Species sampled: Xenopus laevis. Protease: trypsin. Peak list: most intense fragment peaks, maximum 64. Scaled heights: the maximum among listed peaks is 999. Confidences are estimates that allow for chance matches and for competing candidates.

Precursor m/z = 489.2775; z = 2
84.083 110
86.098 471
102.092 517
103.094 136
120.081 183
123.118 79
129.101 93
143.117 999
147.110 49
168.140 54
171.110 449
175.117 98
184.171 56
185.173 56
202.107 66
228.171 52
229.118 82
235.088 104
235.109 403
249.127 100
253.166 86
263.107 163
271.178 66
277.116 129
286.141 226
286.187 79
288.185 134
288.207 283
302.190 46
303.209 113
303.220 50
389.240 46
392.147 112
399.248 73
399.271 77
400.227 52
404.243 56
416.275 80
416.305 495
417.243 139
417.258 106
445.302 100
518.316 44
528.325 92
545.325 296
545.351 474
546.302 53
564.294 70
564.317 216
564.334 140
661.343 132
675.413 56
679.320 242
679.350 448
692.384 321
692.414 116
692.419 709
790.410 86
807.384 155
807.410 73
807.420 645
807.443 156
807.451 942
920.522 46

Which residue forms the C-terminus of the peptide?
Lysine [K].

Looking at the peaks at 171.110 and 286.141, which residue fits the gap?
That is a gap of 115.031, so it matches aspartate (D) (residue mass 115.027).

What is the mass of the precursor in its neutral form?
976.540 Da, obtained as 2 × (m/z − 1.00728).

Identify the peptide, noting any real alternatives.
GLDFELRK, confident, 99%

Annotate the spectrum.
m/z 147.110: y1
m/z 303.209: y2
m/z 416.305: y3
m/z 545.351: y4
m/z 692.414: y5
m/z 807.443: y6
m/z 920.522: y7
m/z 171.110: b2
m/z 286.141: b3
m/z 129.101: y1-H2O
m/z 286.187: y2-NH3
m/z 399.271: y3-NH3
m/z 528.325: y4-NH3
m/z 790.410: y6-NH3
m/z 143.117: a2
m/z 392.147: int(DFE)
m/z 546.302: int(FELR)
m/z 84.083: K-NH3 immonium
m/z 86.098: L/I immonium
m/z 120.081: F immonium